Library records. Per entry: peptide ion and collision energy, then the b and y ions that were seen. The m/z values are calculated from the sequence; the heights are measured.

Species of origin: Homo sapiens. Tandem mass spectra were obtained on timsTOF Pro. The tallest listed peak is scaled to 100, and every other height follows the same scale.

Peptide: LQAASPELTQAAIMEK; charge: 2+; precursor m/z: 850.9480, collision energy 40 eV
242.150 40 b2
313.187 100 b3
384.224 31 b4
407.196 60 y3
471.256 63 b5
520.280 21 y4
568.309 6 b6
591.317 39 y5
662.354 34 y6
697.352 13 b7
790.413 13 y7
810.436 40 b8
891.460 38 y8
911.483 41 b9
1004.544 6 y9
1110.579 31 b11
1133.587 37 y10
1181.616 4 b12
1230.640 36 y11
1317.672 22 y12
1388.709 19 y13
1459.746 46 y14

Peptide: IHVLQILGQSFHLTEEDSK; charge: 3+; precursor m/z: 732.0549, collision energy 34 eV
234.145 50 y2
251.150 100 b2
349.172 32 y3
350.219 61 b3
463.303 36 b4
478.214 17 y4
479.727 83 y8++
553.262 45 y9++
591.361 48 b5
607.257 40 y5
660.807 46 y11++
687.388 77 b12++
689.318 46 y12++
704.445 34 b6
708.305 38 y6
743.930 65 b13++
745.860 64 y13++
802.402 88 y14++
817.529 37 b7
821.389 62 y7
866.431 83 y15++
874.551 34 b8
922.973 11 y16++
923.497 80 b16++
958.448 43 y8
972.507 64 y17++
981.010 71 b17++
1024.526 43 b18++
1041.037 23 y18++
1089.641 49 b10
1105.516 21 y9
1192.548 18 y10
1377.628 10 y12

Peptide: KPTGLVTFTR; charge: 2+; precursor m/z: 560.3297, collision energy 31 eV
226.155 44 b2
276.167 32 y2
327.203 35 b3
423.235 18 y3
497.308 30 b5
524.283 34 y4
596.377 25 b6
623.351 48 y5
736.435 41 y6
793.457 77 y7
844.493 15 b8
894.504 65 y8
945.540 22 b9
991.557 100 y9

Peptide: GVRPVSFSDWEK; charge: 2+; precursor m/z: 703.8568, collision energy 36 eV
276.155 27 y2
313.198 49 b3
462.235 100 y3
509.319 46 b5
577.262 26 y4
596.352 39 b6
664.294 69 y5
743.420 70 b7
811.362 23 y6
830.452 31 b8
898.394 58 y7
945.479 90 b9
1094.515 26 y9
1131.558 21 b10
1260.601 26 b11

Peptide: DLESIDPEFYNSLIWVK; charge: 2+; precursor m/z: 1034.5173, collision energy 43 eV
229.118 62 b2
358.161 75 b3
432.261 100 y3
445.193 91 b4
545.345 62 y4
558.277 52 b5
673.304 100 b6
745.461 60 y6
899.399 51 b8
1022.567 14 y8
1209.531 28 b10
1395.731 28 y11
1510.758 43 y12

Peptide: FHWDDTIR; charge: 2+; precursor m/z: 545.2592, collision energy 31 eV
285.135 24 b2
288.203 3 y2
389.251 26 y3
471.214 45 b3
504.278 24 y4
619.305 29 y5
701.268 13 b5
802.315 19 b6
805.384 100 y6
942.443 11 y7

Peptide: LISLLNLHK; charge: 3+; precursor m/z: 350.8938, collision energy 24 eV
284.172 100 y2
397.256 62 y3
511.299 43 y4
624.383 95 y5
737.467 68 y6

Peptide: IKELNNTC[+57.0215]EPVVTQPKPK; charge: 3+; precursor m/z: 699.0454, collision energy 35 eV
242.186 36 b2
244.166 47 y2
371.229 42 b3
372.261 20 y3
399.248 26 y7++
407.227 57 b7++
448.782 61 y8++
469.313 90 y4
484.313 17 b4
487.242 46 b8++
497.308 82 y9++
551.763 30 b9++
561.830 19 y10++
597.372 62 y5
598.356 22 b5
600.290 54 b10++
641.845 15 y11++
649.824 64 b11++
692.369 39 y12++
698.420 100 y6
699.358 16 b12++
712.399 25 b6
749.390 49 y13++
749.882 15 b13++
797.488 92 y7
806.412 82 y14++
813.446 29 b7
862.954 26 y15++
896.556 22 y8
927.475 25 y16++
973.477 55 b8
993.609 50 y9
1102.520 68 b9
1122.652 13 y10
1199.573 6 b10
1282.682 26 y11
1298.641 29 b11